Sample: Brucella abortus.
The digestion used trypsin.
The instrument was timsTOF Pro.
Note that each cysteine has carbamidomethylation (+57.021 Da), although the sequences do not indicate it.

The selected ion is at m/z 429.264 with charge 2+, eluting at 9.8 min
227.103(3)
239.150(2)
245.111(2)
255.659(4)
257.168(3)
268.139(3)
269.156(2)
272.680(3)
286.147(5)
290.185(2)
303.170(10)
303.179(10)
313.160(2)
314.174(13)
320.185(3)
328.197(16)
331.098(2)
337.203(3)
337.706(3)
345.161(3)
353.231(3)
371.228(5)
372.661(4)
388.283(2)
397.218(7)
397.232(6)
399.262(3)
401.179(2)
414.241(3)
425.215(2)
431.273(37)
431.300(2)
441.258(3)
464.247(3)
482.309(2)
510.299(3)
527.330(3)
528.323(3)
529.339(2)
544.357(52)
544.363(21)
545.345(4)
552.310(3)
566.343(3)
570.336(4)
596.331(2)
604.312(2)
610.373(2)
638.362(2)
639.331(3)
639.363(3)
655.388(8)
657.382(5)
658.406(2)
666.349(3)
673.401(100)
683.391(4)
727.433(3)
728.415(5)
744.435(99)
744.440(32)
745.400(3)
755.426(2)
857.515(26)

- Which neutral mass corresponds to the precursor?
  856.513 Da = 2 × (m/z − 1.00728).

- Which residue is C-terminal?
  The residue is arginine (R).

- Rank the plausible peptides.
  LAEIKQR [high, 99%]

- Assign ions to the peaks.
  272.68 y4²⁺
286.15 y2-NH3
303.18 y2
314.17 b3
328.20 y5-H2O²⁺
337.20 y5²⁺
371.23 internal EIK
414.24 y3-NH3
431.27 y3
527.33 y4-NH3
544.36 y4
655.39 y5-H2O
673.40 y5
744.44 y6

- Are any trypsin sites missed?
  1 found, after K5.

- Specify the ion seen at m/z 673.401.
  m/z 673.401 is due to y5, that is, the last 5 residues (EIKQR), charge 1+.

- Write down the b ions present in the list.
  b3.